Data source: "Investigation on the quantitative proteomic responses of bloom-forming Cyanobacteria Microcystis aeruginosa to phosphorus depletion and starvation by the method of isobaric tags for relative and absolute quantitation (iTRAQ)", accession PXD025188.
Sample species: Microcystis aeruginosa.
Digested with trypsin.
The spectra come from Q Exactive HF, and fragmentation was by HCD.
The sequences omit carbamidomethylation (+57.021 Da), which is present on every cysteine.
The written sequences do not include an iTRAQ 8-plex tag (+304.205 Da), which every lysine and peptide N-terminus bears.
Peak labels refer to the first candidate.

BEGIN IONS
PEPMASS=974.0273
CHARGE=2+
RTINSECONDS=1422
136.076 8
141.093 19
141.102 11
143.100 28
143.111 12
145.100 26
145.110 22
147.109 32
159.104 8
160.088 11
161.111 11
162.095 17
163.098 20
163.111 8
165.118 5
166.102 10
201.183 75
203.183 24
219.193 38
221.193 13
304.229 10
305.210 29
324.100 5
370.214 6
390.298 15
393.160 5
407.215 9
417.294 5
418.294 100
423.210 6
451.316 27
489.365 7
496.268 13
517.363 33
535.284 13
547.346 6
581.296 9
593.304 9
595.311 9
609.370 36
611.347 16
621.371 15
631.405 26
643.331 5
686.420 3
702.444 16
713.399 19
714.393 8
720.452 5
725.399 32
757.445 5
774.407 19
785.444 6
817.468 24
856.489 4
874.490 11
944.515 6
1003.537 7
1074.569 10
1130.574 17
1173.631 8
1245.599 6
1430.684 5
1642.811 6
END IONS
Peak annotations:
136.076,Imm-Y
305.210,whole tag
390.298,a1
418.294,b1
451.316,y1
489.365,a2
517.363,b2
611.347,y2
631.405,b3
702.444,b4
774.407,y3
817.468,b5
874.490,b6
944.515,y5
1003.537,b7
1074.569,b8
1130.574,y7
1173.631,b9
1245.599,y8
1430.684,y10
Putative peptide: LVNAN[Deamidated]GEAVYCK
Confidence in the match: confident
Theoretical neutral mass: 1946.0393 Da
Bonds covered: 11 of 11
Protein match: Catalase (CAT, P00432)